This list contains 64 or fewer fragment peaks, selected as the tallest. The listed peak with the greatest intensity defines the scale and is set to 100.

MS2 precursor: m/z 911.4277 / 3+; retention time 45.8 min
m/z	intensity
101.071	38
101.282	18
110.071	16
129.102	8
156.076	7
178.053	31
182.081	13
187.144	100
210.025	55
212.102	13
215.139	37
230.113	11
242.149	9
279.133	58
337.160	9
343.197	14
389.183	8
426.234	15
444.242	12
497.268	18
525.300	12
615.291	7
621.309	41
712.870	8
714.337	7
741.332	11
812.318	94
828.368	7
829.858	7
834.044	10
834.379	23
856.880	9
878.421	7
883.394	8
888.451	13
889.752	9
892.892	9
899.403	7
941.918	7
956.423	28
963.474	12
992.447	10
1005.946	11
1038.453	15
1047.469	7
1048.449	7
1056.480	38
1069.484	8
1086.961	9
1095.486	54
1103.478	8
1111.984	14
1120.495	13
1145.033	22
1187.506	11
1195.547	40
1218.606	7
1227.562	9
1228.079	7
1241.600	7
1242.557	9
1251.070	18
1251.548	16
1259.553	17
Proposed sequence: TLQTVNSNGTSDRTTSPEEVHAQPY
Confidence in the match: fairly high
Modifications: none
Calculated mass: 2731.2685 Da
Explained intensity: 48%
Backbone bonds with an ion: 9 of 24
Taxon: Homo sapiens
Measured neutral mass: 2731.261 Da
Ions assigned: {"immonium Q": 101.071, "immonium H": 110.071, "y1": 182.081, "a2": 187.144, "int. QT-H2O": 212.102, "b2": 215.139, "int. QT": 230.113, "int. LQ": 242.149, "y2": 279.133, "int. HAQ": 337.160, "b3": 343.197, "y3-H2O": 389.183, "b4-H2O": 426.234, "b4": 444.242, "b5-H2O": 525.300, "y5": 615.291, "y19^2": 1038.453, "y9": 1069.484, "y20-NH3^2": 1086.961, "y20^2": 1095.486, "y21^2": 1145.033, "y22^2": 1195.547, "b23^2": 1227.562, "y23-NH3^2": 1251.070, "y23^2": 1259.553}

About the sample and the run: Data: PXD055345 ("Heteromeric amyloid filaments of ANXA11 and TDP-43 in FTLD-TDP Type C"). Material from Homo sapiens was analysed. Recorded for this sample: material: prefrontal cortex, sarkosyl-insoluble filament extract; clinical group: FTLD-TDP type C; extract: sarkosyl-insoluble, chymotrypsin digest; fraction: 2. Digestion enzyme: chymotrypsin. The instrument in this experiment was Q Exactive Plus; ions were fragmented by HCD.